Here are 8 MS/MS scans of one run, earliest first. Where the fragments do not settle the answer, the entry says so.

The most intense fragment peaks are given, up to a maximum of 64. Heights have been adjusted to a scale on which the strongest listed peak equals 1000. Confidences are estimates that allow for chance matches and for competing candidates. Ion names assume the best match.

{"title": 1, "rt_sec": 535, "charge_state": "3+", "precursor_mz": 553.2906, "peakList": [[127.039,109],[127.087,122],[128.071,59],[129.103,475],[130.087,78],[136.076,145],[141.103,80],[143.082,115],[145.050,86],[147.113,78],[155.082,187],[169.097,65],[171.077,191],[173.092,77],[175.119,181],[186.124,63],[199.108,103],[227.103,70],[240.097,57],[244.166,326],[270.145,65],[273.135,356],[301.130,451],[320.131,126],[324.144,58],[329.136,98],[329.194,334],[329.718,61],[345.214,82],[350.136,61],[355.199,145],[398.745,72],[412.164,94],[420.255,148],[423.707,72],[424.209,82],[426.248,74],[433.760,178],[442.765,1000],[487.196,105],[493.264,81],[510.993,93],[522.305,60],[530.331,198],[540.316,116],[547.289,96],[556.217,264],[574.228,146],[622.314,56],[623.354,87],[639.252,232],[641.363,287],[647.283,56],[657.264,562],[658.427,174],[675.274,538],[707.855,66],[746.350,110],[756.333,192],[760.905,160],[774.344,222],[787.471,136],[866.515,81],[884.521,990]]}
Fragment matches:
y(1) +K 147.113
y(2) +P 244.166
y(3) +T 345.214
y(4) +K[Carbamidomethyl] 530.331
y(5) +K 658.427
y(5)(2+) 329.718
y(6) +E 787.471
y(7) +P 884.521
y(7)(2+) 442.765
y(13)(2+) 760.905
b(2) +HY 301.130
b(4) +EG 487.196
b(5) +S 574.228
b(6) +T 675.274
b(7) +V 774.344
b(12)(2+) 707.855
y(1)-H2O 129.103
y(1)-NH3 130.087
y(7)-H2O 866.515
y(7)-H2O(2+) 433.760
b(3)-H2O 412.164
b(5)-H2O 556.217
b(6)-H2O 657.264
b(6)-H2O(2+) 329.136
b(7)-H2O 756.333
a(2) 273.135
a(6) 647.283
a(7) 746.350
prec-H2O(3+) 547.289
int. TP 199.108
int. PE 227.103
int. YEG 350.136
int. PEK 355.199
int. PEKK[Carbamidomethyl] 540.316
int. PEKK[Carbamidomethyl]T 641.363
imm(Y) 136.076
Putative IDs:
* HYEGSTVPEKK[Carbamidomethyl]TPK (confidence 75%)

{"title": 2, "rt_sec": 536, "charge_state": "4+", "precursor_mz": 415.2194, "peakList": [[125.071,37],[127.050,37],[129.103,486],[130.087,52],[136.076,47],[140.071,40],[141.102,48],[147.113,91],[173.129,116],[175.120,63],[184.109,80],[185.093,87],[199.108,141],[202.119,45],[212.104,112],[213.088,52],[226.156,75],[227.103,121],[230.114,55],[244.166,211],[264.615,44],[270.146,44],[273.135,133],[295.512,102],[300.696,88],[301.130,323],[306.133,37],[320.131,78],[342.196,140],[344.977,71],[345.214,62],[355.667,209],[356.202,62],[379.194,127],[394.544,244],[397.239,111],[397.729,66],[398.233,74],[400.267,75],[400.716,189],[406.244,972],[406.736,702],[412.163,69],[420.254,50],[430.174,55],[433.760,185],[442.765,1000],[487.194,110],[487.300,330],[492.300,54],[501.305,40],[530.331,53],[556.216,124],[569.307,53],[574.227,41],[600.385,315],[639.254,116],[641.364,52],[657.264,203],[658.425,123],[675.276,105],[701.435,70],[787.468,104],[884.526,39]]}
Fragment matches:
y(1) +K 147.113
y(2) +P 244.166
y(3) +T 345.214
y(4) +K[Carbamidomethyl] 530.331
y(5) +K 658.425
y(6) +E 787.468
y(7) +P 884.526
y(7)(2+) 442.765
y(7)(3+) 295.512
y(8)(2+) +V 492.300
b(2) +HY 301.130
b(3) +E 430.174
b(4) +G 487.194
b(5) +S 574.227
b(6) +T 675.276
y(1)-H2O 129.103
y(1)-NH3 130.087
y(2)-H2O 226.156
y(7)-H2O(2+) 433.760
b(3)-H2O 412.163
b(5)-H2O 556.216
b(6)-H2O 657.264
a(2) 273.135
int. PEKK[Carbamidomethyl]T 641.364
imm(Y) 136.076
Putative IDs:
* HYEGSTVPEKK[Carbamidomethyl]TPK (confidence 70%)

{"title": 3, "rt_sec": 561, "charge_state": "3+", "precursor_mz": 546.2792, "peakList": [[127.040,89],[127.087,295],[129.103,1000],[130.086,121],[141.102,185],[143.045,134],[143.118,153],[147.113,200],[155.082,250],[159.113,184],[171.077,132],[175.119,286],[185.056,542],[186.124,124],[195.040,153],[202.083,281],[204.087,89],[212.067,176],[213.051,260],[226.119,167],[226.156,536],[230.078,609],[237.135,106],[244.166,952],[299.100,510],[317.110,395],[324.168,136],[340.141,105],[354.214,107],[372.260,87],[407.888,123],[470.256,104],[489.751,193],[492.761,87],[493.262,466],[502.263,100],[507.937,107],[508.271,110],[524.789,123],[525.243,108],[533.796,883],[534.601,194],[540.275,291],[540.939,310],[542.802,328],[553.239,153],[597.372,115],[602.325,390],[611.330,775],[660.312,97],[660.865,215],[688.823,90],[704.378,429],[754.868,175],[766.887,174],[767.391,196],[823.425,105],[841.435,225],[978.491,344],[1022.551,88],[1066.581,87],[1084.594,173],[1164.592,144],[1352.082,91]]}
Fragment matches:
y(1) +K 147.113
y(2) +P 244.166
y(3) +K 372.260
y(5) +PQ 597.372
y(8) +W[Oxidation]ER 1084.594
y(8)(2+) 542.802
y(9)(2+) +H 611.330
y(10)(2+) +V 660.865
y(11)(2+) +S 704.378
y(12)(3+) +N 507.937
b(2) +DN 230.078
b(3) +S 317.110
b(5) +VH 553.239
y(1)-H2O 129.103
y(1)-NH3 130.086
y(2)-H2O 226.156
y(8)-H2O 1066.581
y(8)-H2O(2+) 533.796
y(9)-H2O(2+) 602.325
b(2)-H2O 212.067
b(2)-NH3 213.051
b(3)-H2O 299.100
b(11)-NH3(2+) 688.823
a(2) 202.083
a(5) 525.243
prec-H2O(3+) 540.275
int. PQ 226.119
int. VH 237.135
int. SVH 324.168
int. HW[Oxidation] 340.141
int. PQK 354.214
y(12)(3+) isotope 508.271
Putative IDs:
* DNSVHW[Oxidation]ERPQKPK (confidence 70%)

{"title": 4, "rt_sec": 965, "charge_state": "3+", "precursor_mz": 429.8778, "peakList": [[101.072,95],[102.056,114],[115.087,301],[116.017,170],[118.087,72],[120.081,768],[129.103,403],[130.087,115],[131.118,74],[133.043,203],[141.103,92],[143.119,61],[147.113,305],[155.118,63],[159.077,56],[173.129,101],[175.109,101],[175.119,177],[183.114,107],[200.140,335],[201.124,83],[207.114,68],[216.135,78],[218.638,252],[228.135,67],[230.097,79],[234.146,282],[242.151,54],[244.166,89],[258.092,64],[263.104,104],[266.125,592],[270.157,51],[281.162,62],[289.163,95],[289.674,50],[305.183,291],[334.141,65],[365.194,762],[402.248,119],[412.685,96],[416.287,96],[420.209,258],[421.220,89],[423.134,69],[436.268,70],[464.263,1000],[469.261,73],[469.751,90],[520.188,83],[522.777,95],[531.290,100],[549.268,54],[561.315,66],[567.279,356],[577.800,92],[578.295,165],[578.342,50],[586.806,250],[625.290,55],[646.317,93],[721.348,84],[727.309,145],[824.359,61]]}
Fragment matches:
y(1) +K 147.113
y(2) +S 234.146
y(3) +A 305.183
y(4) +D 420.209
y(5) +F 567.279
y(6) +C[Carbamidomethyl] 727.309
y(7) +P 824.359
y(7)(2+) 412.685
b(2) +[Carbamidomethyl]-AH 266.125
b(3) +V 365.194
b(4) +V 464.263
b(5) +P 561.315
b(5)(2+) 281.162
b(6) +C[Carbamidomethyl] 721.348
y(1)-H2O 129.103
y(1)-NH3 130.087
y(2)-H2O 216.135
y(5)-H2O 549.268
a(1) 101.072
a(4) 436.268
int. AS 159.077
int. PC[Carbamidomethyl]-CO 230.097
int. PC[Carbamidomethyl] 258.092
int. FD 263.104
int. FDA 334.141
int. C[Carbamidomethyl]FD 423.134
int. PC[Carbamidomethyl]FD 520.188
imm(F) 120.081
imm(C(cam)) 133.043
Putative IDs:
* [Carbamidomethyl]-AHVVPC[Carbamidomethyl]FDASK (confidence 40%)
* AH[Carbamidomethyl]VVPC[Carbamidomethyl]FDASK (confidence 35%)
The site of the modification is ambiguous.

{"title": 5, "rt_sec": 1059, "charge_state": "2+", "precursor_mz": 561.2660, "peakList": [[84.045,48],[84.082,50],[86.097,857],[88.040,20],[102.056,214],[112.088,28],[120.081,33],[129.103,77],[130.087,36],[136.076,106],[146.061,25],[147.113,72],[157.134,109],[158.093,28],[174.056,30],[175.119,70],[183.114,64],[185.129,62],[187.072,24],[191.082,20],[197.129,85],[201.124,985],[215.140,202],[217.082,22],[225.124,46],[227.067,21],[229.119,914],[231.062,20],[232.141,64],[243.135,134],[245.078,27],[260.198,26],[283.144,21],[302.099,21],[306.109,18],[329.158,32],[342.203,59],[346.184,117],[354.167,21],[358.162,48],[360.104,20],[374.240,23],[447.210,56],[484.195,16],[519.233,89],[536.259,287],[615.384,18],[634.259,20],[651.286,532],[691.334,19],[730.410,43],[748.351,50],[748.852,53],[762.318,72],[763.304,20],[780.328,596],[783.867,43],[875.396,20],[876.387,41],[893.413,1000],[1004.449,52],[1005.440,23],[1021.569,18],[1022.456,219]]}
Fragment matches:
y(1) +R 175.119
y(2) +G 232.141
y(3) +N 346.184
y(4) +W[Trp->Kynurenin] 536.259
y(5) +D 651.286
y(6) +E 780.328
y(7) +L 893.413
y(7)(2+) 447.210
y(8) +E 1022.456
b(2) +VE 229.119
b(3) +L 342.203
y(1)-NH3 158.093
y(3)-NH3 329.158
y(4)-NH3 519.233
y(5)-NH3 634.259
y(6)-H2O 762.318
y(6)-NH3 763.304
y(7)-H2O 875.396
y(7)-NH3 876.387
y(8)-H2O 1004.449
a(2) 201.124
int. EL-CO 215.140
int. ED-CO 217.082
int. EL-H2O 225.124
int. ED-H2O 227.067
int. EL 243.135
int. ED 245.078
int. DW[Trp->Kynurenin] 306.109
int. LED 358.162
imm(E-H2O) 84.045
imm(L/I) 86.097
imm(D) 88.040
imm(E) 102.056
imm(R-NH3) 112.088
Putative IDs:
* VELEDW[Trp->Kynurenin]NGR (confidence 90%)
Modified residues: oxidation to kynurenine on W6 | Elemental formula: C47H72N14O18 | Precursor mass error: +2.3 ppm | Intensity explained: 85% | Bond coverage: 8 of 8 | Order taken from the database: none

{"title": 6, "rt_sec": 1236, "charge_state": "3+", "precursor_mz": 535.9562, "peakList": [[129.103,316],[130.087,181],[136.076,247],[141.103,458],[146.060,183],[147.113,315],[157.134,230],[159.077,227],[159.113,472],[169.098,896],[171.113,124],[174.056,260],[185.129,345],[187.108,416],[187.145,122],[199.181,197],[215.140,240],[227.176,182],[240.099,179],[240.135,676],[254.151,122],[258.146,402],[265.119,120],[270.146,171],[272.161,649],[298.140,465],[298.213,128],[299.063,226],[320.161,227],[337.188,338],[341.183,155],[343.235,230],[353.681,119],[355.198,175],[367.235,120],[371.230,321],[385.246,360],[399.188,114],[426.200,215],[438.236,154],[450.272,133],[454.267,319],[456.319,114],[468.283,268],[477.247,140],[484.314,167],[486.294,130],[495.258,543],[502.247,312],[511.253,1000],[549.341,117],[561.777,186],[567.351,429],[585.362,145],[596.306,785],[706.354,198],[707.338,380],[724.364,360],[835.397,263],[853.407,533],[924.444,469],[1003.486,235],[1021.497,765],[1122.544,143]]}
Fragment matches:
y(1) +K 147.113
y(2) +W[Trp->Kynurenin] 337.188
y(2)(2+) 169.098
y(3) +T 438.236
y(4) +G 495.258
y(5) +T 596.306
y(6) +Q 724.364
y(7) +E 853.407
y(8) +A 924.444
y(9) +P 1021.497
y(9)(2+) 511.253
y(10) +T 1122.544
y(10)(2+) 561.777
b(2) +VS 187.108
b(3) +A 258.146
b(4) +L 371.230
b(5) +L 484.314
b(6) +T 585.362
y(1)-H2O 129.103
y(1)-NH3 130.087
y(2)-NH3 320.161
y(4)-H2O 477.247
y(6)-H2O 706.354
y(6)-NH3 707.338
y(6)-H2O(2+) 353.681
y(7)-H2O 835.397
y(9)-H2O 1003.486
y(9)-H2O(2+) 502.247
b(3)-H2O 240.135
b(6)-H2O 567.351
a(2) 159.113
a(4) 343.235
a(5) 456.319
int. AL-CO 157.134
int. SA 159.077
int. AL 185.129
int. LT-CO 187.145
int. LL-CO 199.181
int. LT 215.140
int. LL 227.176
int. SAL-H2O 254.151
int. TPA 270.146
int. SAL 272.161
int. PAE 298.140
int. ALL 298.213
int. SALL 385.246
int. TPAE 399.188
int. PAEQ 426.200
Putative IDs:
* VSALLTPAEQTGTW[Trp->Kynurenin]K (confidence 90%)
Modified residues: oxidation to kynurenine on W14 | Elemental formula: C71H116N18O24 | Precursor mass error: +3.6 ppm | Intensity explained: 83% | Bond coverage: 13 of 14 | Order taken from the database: V1-S2

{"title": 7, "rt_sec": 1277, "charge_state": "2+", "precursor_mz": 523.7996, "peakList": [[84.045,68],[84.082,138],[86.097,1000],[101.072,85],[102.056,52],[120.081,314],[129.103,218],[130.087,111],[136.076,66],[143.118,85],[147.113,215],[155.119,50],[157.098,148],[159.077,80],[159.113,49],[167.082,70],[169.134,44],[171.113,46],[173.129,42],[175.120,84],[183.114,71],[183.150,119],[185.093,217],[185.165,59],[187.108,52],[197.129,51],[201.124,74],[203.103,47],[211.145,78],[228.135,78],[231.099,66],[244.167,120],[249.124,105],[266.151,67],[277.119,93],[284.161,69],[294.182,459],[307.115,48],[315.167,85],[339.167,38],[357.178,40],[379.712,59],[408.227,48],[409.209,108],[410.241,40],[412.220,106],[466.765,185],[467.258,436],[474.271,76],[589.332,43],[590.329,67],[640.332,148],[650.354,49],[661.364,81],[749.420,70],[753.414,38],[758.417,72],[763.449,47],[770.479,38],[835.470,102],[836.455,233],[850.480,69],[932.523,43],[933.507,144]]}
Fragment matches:
y(1) +K 147.113
y(2) +F 294.182
y(3) +N[Deamidated] 409.209
y(5) +QI 650.354
y(6) +V 749.420
y(7) +S 836.455
y(8) +P 933.507
y(8)(2+) 467.258
b(2) +IP 211.145
b(7) 753.414
y(1)-H2O 129.103
y(1)-NH3 130.087
a(2) 183.150
int. PS-CO 157.098
int. SV-CO 159.113
int. PS-H2O 167.082
int. PS 185.093
int. SV 187.108
int. VQ 228.135
int. PSV-H2O 266.151
int. PSV 284.161
int. SVQ 315.167
int. QIN[Deamidated] 357.178
int. PSVQ 412.220
int. PSVQIN[Deamidated] 640.332
imm(Q-NH3) 84.045
imm(K-NH3) 84.082
imm(L/I) 86.097
imm(Q) 101.072
imm(F) 120.081
Putative IDs:
* IPSVQIN[Deamidated]FK (confidence 95%)
Modified residues: deamidation on N7 | Elemental formula: C49H79N11O14 | Precursor mass error: +3.7 ppm | Intensity explained: 69% | Bond coverage: 7 of 8 | Order taken from the database: Q5-I6

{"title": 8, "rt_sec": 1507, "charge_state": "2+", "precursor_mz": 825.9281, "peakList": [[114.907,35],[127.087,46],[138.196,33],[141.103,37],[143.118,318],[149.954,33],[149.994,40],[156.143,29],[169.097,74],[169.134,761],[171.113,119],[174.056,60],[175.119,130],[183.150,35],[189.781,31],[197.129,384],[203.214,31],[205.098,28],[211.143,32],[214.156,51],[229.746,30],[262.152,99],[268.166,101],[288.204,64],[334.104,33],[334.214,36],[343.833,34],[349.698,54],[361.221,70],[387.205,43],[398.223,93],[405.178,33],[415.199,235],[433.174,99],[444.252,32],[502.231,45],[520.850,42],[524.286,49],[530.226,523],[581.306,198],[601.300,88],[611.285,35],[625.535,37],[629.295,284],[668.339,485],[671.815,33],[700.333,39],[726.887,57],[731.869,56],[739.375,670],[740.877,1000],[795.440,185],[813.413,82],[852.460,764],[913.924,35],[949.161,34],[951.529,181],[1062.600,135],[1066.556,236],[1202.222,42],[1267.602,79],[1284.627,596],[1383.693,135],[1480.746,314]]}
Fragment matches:
y(1) +R 175.119
y(2) +S 262.152
y(3) +V 361.221
y(4) +Y 524.286
y(5) +G 581.306
y(6) +S 668.339
y(7) +A 739.375
y(8) +L 852.460
y(9) +V 951.529
y(10) +D 1066.556
y(11) +W[Dioxidation] 1284.627
y(12) +V 1383.693
y(13) +P 1480.746
y(13)(2+) 740.877
b(2) +AV 171.113
b(3) +P 268.166
b(6) +VW[Dioxidation]D 700.333
y(11)-NH3 1267.602
y(13)-H2O(2+) 731.869
a(2) 143.118
int. VP-CO 169.134
int. VP 197.129
int. W[Dioxidation]D 334.104
int. PVW[Dioxidation] 415.199
int. VW[Dioxidation]D 433.174
int. PVW[Dioxidation]D 530.226
int. PVW[Dioxidation]DV 629.295
Putative IDs:
* AVPVW[Dioxidation]DVLASGYVSR (confidence 90%)
Modified residues: dioxidation on W5 | Elemental formula: C75H115N19O23 | Precursor mass error: +0.2 ppm | Intensity explained: 81% | Bond coverage: 13 of 14 | Order taken from the database: A1-V2

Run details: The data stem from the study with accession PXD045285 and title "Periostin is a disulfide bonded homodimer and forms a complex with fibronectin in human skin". Sampled organism(s): Homo sapiens. Proteolysis: trypsin. Tandem mass spectra were obtained on Orbitrap Eclipse by means of HCD fragmentation.